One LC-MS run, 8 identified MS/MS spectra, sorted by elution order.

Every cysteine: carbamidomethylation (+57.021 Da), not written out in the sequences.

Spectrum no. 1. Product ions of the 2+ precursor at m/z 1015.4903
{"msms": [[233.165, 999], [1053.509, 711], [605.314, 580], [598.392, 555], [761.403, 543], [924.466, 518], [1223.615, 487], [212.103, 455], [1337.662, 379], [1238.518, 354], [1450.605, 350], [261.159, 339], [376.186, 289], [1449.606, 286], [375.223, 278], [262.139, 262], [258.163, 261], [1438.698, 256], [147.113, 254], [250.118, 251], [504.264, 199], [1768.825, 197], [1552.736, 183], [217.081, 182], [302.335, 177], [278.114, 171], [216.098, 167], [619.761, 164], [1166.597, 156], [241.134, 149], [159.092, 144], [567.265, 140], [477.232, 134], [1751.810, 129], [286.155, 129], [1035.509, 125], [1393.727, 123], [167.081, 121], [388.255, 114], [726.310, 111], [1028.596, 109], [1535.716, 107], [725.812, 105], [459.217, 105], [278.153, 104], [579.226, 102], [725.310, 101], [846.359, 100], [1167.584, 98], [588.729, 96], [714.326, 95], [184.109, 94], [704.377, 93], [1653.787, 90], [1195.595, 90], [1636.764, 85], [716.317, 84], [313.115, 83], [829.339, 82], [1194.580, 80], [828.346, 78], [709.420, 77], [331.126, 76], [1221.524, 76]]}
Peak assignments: 147.11 -> y1; 262.14 -> y2; 375.22 -> y3; 504.26 -> y4; 605.31 -> y5; 704.38 -> y6; 761.40 -> y7; 924.47 -> y8; 1053.51 -> y9; 1166.60 -> y10; 1223.62 -> y11; 1337.66 -> y12; 1438.70 -> y13; 1552.74 -> y14; 1653.79 -> y15; 1768.83 -> y16; 261.16 -> b2; 376.19 -> b3; 477.23 -> b4; 1035.51 -> y9-H2O; 1535.72 -> y14-NH3; 1751.81 -> y16-NH3; 459.22 -> b4-H2O; 846.36 -> b8-NH3; 1636.76 -> b15-H2O; 233.17 -> a2; 216.10 -> int(TN); 217.08 -> int(DT); 313.12 -> int(DTN-H2O); 331.13 -> int(DTN)
Shortlist:
#1 FIDTNTNGIEYGVTELDK at M+1 (confidence 99%)
Theoretical neutral mass: 2027.9688 Da; Share of listed intensity explained: 59%; Bond coverage: 16 of 17

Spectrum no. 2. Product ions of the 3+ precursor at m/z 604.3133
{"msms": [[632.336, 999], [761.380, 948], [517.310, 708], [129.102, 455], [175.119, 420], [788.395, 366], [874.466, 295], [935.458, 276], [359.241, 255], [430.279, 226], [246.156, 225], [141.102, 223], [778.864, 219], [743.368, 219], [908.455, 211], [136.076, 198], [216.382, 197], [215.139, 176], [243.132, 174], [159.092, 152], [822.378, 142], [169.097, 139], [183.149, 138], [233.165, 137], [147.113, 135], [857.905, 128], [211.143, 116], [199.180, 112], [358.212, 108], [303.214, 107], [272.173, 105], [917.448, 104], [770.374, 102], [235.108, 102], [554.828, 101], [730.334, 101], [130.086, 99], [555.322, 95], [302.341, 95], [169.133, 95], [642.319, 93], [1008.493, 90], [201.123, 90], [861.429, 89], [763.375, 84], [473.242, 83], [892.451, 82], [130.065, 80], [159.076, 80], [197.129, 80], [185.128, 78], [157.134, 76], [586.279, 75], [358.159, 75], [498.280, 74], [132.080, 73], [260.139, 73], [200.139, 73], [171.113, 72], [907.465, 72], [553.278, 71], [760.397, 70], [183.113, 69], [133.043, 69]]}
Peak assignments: 175.12 -> y1; 246.16 -> y2; 359.24 -> y3; 430.28 -> y4; 517.31 -> y5; 632.34 -> y6; 761.38 -> y7; 874.47 -> y8; 169.10 -> b2; 788.40 -> b9; 935.46 -> b10; 743.37 -> y7-H2O; 642.32 -> b7-H2O; 917.45 -> b10-H2O; 141.10 -> a2; 760.40 -> a9; 907.47 -> a10; 157.13 -> int(AL-CO); 159.08 -> int(SA); 183.15 -> int(PI-CO); 185.13 -> int(AL); 211.14 -> int(PI); 215.14 -> int(LE-CO); 235.11 -> int(FS); 243.13 -> int(LE); 358.16 -> int(LED); 358.21 -> int(PIF)
Shortlist:
#1 APIFSGSAGFLEDSALAR at M+2 (confidence 99%)
Theoretical neutral mass: 1807.9105 Da; Share of listed intensity explained: 61%; Bond coverage: 10 of 17

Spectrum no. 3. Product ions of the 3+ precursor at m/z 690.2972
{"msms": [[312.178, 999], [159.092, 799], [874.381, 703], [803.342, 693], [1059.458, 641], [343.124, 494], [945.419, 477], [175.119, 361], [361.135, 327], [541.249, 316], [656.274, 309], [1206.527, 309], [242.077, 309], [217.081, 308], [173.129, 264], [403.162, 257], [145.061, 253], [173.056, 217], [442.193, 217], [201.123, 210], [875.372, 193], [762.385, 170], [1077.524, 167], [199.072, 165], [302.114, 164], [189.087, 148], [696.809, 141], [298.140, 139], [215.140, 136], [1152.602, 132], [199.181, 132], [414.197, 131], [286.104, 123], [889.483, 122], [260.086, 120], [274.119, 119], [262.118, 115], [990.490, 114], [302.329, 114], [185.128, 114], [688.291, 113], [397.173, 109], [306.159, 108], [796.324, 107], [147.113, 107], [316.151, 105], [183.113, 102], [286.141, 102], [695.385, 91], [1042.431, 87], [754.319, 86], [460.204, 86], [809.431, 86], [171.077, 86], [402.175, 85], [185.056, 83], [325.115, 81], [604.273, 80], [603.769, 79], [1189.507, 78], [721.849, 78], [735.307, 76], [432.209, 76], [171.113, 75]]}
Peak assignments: 175.12 -> y1; 312.18 -> y2; 541.25 -> y4; 656.27 -> y5; 803.34 -> y6; 402.18 -> y6++; 874.38 -> y7; 945.42 -> y8; 1059.46 -> y9; 1206.53 -> y10; 603.77 -> y10++; 696.81 -> y11++; 754.32 -> y12++; 145.06 -> b2; 260.09 -> b3; 361.14 -> b4; 460.20 -> b5; 1042.43 -> y9-NH3; 1189.51 -> y10-NH3; 688.29 -> y11-NH3++; 796.32 -> y13-NH3++; 242.08 -> b3-H2O; 343.12 -> b4-H2O; 442.19 -> b5-H2O; 432.21 -> a5; 173.13 -> int(TV-CO); 183.11 -> int(TV-H2O); 189.09 -> int(DT-CO); 199.07 -> int(DT-H2O); 201.12 -> int(TV); 217.08 -> int(DT); 262.12 -> int(FN); 274.12 -> int(DW-CO); 298.14 -> int(DTV-H2O); 302.11 -> int(DW); 316.15 -> int(DTV); 403.16 -> int(TDW); 159.09 -> W immonium; 604.27 -> y10++ iso1
Shortlist:
#1 GSDTVTDWFNAAFDNDHR at M+1 (confidence 99%)
Theoretical neutral mass: 2066.8718 Da; Share of listed intensity explained: 78%; Bond coverage: 15 of 17

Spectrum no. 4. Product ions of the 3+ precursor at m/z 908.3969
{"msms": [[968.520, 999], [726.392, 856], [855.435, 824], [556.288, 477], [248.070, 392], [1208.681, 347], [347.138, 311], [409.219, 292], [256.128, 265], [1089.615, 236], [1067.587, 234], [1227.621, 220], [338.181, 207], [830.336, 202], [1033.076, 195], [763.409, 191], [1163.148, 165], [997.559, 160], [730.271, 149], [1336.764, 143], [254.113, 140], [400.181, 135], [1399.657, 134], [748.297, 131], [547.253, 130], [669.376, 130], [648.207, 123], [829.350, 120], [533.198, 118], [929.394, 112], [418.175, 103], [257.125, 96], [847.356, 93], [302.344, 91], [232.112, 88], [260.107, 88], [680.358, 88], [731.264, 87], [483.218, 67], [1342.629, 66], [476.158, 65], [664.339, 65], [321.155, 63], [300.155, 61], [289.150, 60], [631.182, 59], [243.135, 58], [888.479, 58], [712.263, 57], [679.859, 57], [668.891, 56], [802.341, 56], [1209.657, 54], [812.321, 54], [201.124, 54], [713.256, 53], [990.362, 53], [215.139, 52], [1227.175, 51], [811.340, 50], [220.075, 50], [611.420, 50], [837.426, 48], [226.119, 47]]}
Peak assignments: 338.18 -> y2; 409.22 -> y3; 556.29 -> y4; 669.38 -> y5; 726.39 -> y6; 855.44 -> y7; 968.52 -> y8; 1067.59 -> y9; 1227.62 -> y10; 1342.63 -> y11; 1399.66 -> y12; 248.07 -> b2; 347.14 -> b3; 418.18 -> b4; 533.20 -> b5; 748.30 -> b7; 847.36 -> b8; 321.16 -> y2-NH3; 837.43 -> y7-H2O; 929.39 -> y16-NH3++; 730.27 -> b7-H2O; 731.26 -> b7-NH3; 829.35 -> b8-H2O; 830.34 -> b8-NH3; 990.36 -> b9-NH3; 220.08 -> a2; 201.12 -> int(TV); 215.14 -> int(LE-CO); 232.11 -> int(CV-CO); 243.14 -> int(LE); 260.11 -> int(CV); 300.16 -> int(LEG); 400.18 -> int(VADN); 476.16 -> int(CSNN)
Shortlist:
#1 SCVADNTVCSNNGDCVLEGLFAYR at M+2 (confidence 90%)
#2 SCVADNTVCSNN[+0.9840]GDCVLEGLFAYR at M+1 (confidence 5%)
Either deamidation, or the instrument picked a heavier isotope.
Theoretical neutral mass: 2720.1629 Da; Share of listed intensity explained: 68%; Bond coverage: 17 of 23

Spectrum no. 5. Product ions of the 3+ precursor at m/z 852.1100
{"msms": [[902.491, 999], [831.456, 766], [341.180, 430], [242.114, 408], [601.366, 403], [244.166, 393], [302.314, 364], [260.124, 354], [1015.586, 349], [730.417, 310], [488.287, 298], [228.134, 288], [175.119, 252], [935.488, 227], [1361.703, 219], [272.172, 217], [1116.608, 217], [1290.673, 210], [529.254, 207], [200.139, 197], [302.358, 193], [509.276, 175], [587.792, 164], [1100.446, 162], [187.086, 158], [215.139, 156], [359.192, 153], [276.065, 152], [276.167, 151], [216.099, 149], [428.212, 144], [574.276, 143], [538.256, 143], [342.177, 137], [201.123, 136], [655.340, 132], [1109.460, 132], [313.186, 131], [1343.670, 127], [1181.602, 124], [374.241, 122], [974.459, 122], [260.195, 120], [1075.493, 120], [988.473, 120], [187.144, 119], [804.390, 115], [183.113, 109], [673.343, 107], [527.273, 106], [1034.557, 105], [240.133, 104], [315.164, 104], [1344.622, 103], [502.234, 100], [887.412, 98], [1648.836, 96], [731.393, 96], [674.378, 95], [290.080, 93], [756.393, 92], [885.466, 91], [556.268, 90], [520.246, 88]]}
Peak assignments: 260.20 -> y2; 374.24 -> y3; 488.29 -> y4; 601.37 -> y5; 730.42 -> y6; 831.46 -> y7; 902.49 -> y8; 1015.59 -> y9; 1116.61 -> y10; 1290.67 -> y12; 1361.70 -> y13; 260.12 -> b3; 359.19 -> b4; 574.28 -> b6; 673.34 -> b7; 804.39 -> b8; 885.47 -> y8-NH3; 242.11 -> b3-H2O; 341.18 -> b4-H2O; 556.27 -> b6-H2O; 655.34 -> b7-H2O; 887.41 -> b9-H2O; 988.47 -> b10-H2O; 1075.49 -> b11-H2O; 183.11 -> int(TV-H2O); 187.14 -> int(TL-CO); 200.14 -> int(VQ-CO); 201.12 -> int(TV); 215.14 -> int(TL); 216.10 -> int(QS); 228.13 -> int(VQ); 315.16 -> int(VQS); 342.18 -> int(INN)
Shortlist:
#1 SATVQSVMTTSVASSTLATEINNLK at M+1 (confidence 99%)
Theoretical neutral mass: 2552.3003 Da; Share of listed intensity explained: 62%; Bond coverage: 16 of 24

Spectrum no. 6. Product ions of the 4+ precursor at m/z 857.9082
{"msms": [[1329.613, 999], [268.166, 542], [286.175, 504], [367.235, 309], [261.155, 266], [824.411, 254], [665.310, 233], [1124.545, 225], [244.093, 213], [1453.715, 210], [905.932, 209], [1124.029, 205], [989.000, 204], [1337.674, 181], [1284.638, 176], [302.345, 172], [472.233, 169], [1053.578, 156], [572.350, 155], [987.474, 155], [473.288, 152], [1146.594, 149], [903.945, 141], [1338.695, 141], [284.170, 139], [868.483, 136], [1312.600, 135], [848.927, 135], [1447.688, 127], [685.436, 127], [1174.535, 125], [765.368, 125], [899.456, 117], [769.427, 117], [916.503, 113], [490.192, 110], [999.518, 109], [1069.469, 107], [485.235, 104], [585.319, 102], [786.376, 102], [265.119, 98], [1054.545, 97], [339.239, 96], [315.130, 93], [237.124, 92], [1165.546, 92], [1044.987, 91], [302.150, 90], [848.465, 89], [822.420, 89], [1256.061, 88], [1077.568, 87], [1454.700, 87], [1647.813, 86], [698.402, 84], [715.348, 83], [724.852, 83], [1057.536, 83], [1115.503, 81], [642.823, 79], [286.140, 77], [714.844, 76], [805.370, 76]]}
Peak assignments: 284.17 -> y2; 472.23 -> y4; 585.32 -> y5; 698.40 -> y6; 769.43 -> y7; 916.50 -> y8; 1053.58 -> y9; 1284.64 -> y11; 642.82 -> y11++; 1447.69 -> y12; 1647.81 -> y14; 824.41 -> y14++; 905.93 -> y15++; 987.47 -> y16++; 1044.99 -> y17++; 1124.03 -> y19++; 1174.54 -> y20++; 1256.06 -> y21++; 1312.60 -> y22++; 286.14 -> b3; 485.24 -> b5; 1454.70 -> b14; 1115.50 -> y19-NH3++; 1165.55 -> y20-H2O++; 786.38 -> b8-H2O; 899.46 -> b9-H2O; 268.17 -> int(ATI-H2O); 286.18 -> int(ATI); 302.15 -> int(LGM); 315.13 -> int(DQA)
Shortlist:
#1 GIDQAFATIYTGTDYYSLYCAHFALLGMHK at M+1 (confidence 99%)
Theoretical neutral mass: 3426.6053 Da; Share of listed intensity explained: 44%; Bond coverage: 19 of 29

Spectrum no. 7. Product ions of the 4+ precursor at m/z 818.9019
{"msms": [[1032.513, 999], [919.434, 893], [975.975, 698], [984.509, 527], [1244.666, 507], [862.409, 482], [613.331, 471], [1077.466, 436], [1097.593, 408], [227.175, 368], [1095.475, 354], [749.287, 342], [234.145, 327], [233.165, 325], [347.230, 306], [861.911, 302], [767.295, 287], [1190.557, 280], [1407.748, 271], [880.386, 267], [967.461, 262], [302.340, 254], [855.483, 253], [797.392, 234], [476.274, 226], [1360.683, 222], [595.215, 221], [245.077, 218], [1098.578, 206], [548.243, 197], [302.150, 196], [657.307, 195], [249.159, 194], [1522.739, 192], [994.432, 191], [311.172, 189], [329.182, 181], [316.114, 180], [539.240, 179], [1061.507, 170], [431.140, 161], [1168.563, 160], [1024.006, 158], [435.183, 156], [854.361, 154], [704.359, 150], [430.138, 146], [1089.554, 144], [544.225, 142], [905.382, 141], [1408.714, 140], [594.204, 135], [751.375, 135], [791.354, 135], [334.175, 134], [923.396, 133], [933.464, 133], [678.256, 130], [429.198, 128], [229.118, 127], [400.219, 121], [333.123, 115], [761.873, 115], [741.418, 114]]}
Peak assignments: 234.15 -> y2; 347.23 -> y3; 476.27 -> y4; 613.33 -> y5; 741.42 -> y6; 855.48 -> y7; 984.51 -> y8; 1097.59 -> y9; 1244.67 -> y10; 1407.75 -> y11; 704.36 -> y11++; 1522.74 -> y12; 761.87 -> y12++; 797.39 -> y13++; 861.91 -> y14++; 919.43 -> y15++; 975.98 -> y16++; 1032.51 -> y17++; 435.18 -> b4; 595.22 -> b5; 767.30 -> b7; 880.39 -> b8; 994.43 -> b9; 1095.48 -> b10; 967.46 -> y16-NH3++; 1024.01 -> y17-NH3++; 302.15 -> b3-H2O; 678.26 -> b6-H2O; 749.29 -> b7-H2O; 1077.47 -> b10-H2O; 1190.56 -> b11-H2O; 227.18 -> int(II); 229.12 -> int(ID); 245.08 -> int(DE); 311.17 -> int(INT-H2O); 316.11 -> int(DEA); 329.18 -> int(INT); 333.12 -> int(CTA); 400.22 -> int(TAIN); 429.20 -> int(IDEA); 431.14 -> int(DEAD); 862.41 -> y14++ iso1
Shortlist:
#1 ATFDCTAINTIIIDEADYFIENKHEISK at M+1 (confidence 99%)
Theoretical neutral mass: 3270.5755 Da; Share of listed intensity explained: 77%; Bond coverage: 22 of 27

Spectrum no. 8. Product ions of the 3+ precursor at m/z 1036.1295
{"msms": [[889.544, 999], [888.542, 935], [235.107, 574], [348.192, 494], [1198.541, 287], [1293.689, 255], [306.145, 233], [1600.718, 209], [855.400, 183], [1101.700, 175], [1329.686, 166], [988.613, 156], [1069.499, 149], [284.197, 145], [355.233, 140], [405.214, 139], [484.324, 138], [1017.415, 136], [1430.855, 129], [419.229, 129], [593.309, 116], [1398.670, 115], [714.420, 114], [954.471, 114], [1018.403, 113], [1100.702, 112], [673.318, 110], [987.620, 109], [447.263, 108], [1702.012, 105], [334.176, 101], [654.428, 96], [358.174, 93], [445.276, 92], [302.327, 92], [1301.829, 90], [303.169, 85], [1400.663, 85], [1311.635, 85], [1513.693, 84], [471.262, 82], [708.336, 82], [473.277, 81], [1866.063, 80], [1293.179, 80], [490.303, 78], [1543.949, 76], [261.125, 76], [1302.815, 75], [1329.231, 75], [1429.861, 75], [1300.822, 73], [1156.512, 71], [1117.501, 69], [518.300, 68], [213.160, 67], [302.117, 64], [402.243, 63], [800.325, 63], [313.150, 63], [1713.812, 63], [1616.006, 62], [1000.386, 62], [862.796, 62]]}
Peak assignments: 593.31 -> y5; 708.34 -> y6; 855.40 -> y7; 954.47 -> y8; 1069.50 -> y9; 1198.54 -> y10; 1311.64 -> y11; 1398.67 -> y12; 1513.69 -> y13; 1600.72 -> y14; 1713.81 -> y15; 1400.66 -> y25-NH3++; 800.33 -> b7-NH3; 1017.42 -> b9-H2O; 1018.40 -> b9-NH3; 1117.50 -> b20-NH3++; 358.17 -> int(PPY); 471.26 -> int(PPYI); 673.32 -> int(PPYISD)
Shortlist:
#1 QCKEEAASMPPYISDSIEDVFDMLSSR at M+1 (confidence 90%)
Theoretical neutral mass: 3104.3777 Da; Share of listed intensity explained: 24%; Bond coverage: 11 of 26

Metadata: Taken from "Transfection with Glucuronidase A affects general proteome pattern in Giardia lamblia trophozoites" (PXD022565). Species sampled: Giardia duodenalis assemblage B. Conditions of this sample: strain: WBC6; material: trophozoites; genotype: wild type (untransfected); medium: modified TYI-S-33. Digestion protease: trypsin. Acquired on Q Exactive HF with HCD.